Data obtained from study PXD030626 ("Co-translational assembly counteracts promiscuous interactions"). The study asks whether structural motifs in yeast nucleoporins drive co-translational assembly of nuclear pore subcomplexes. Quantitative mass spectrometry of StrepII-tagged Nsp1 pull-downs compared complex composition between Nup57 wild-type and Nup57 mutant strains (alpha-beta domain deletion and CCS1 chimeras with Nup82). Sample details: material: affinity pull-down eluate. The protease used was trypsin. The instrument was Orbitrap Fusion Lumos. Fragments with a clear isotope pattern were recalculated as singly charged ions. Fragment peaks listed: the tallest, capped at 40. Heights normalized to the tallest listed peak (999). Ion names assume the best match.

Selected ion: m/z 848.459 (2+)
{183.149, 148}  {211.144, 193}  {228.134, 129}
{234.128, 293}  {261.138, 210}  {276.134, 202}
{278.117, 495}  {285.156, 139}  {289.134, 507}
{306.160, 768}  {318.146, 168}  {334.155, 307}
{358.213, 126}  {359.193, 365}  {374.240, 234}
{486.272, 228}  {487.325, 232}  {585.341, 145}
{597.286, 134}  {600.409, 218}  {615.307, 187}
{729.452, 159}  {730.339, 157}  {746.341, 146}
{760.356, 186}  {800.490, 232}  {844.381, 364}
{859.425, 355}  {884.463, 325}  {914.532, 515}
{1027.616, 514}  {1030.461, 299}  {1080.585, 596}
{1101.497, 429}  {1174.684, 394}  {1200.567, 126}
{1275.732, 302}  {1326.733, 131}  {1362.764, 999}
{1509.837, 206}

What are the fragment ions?
m/z 228.134: LN internal
m/z 306.160: a(2)
m/z 334.155: b(2)
m/z 374.240: y(3)
m/z 487.325: y(4)
m/z 600.409: y(5)
m/z 729.452: y(6)
m/z 800.490: y(7)
m/z 914.532: y(8)
m/z 1027.616: y(9)
m/z 1174.684: y(10)
m/z 1275.732: y(11)
m/z 1362.764: y(12)
m/z 1509.837: y(13)

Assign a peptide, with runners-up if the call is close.
WFSTFLNAELLNLK (99%)

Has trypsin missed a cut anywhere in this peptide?
Missed cleavages: none.

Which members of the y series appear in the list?
y3, y4, y5, y6, y7, y8, y9, y10, y11, y12 and y13.

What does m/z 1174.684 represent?
The peak at m/z 1174.684 comes from y(10), that is, the last 10 residues (FLNAELLNLK), charge 1+.

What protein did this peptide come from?
SRP-independent targeting protein 1 (SND1, Q04007), residues 187 to 200.